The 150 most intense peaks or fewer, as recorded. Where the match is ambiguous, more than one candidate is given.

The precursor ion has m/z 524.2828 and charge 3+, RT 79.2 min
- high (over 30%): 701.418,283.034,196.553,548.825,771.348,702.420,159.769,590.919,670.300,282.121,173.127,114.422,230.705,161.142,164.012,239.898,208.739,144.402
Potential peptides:
1. VTGDPEATVGLVAVDK (prob. 60%)
2. something unlisted (prob. 40%)
Precursor neutral mass: 1569.827 Da
Peak labels: 173.13: a2, 670.30: b7, 701.42: y7, 702.42: y7 isotope, 771.35: b8

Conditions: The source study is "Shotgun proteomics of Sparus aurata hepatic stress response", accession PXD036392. This sample is of Sparus aurata origin. Enzyme used for proteolysis: trypsin. Data acquired on Q Exactive.